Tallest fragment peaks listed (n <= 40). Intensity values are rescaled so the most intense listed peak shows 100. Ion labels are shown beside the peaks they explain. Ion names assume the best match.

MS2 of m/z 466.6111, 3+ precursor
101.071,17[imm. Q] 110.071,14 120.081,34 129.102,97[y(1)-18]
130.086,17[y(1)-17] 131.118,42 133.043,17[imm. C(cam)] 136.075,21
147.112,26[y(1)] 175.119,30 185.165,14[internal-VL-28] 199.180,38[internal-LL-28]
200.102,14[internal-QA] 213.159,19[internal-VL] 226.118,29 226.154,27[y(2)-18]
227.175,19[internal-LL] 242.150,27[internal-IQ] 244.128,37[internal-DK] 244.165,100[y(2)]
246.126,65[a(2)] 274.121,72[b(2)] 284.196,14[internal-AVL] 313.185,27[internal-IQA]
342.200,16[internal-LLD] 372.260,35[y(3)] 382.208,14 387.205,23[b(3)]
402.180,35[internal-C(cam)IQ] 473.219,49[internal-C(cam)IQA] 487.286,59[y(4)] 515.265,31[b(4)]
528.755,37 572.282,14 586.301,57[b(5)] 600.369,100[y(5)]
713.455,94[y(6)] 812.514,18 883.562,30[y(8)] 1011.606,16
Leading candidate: IC(cam)IQAVLLDKPK
How sure: almost certain, 99%
Also possible: n/a
Modified residues: carbamidomethylation on C2
Share of listed intensity explained: 81%
Bonds covered: 10 of 11
Precursor neutral mass: 1396.811 Da
Residues whose order the peaks leave open: I1-C2

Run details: The sample material stems from Xenopus tropicalis. The mass spectrometer was LTQ Orbitrap Elite.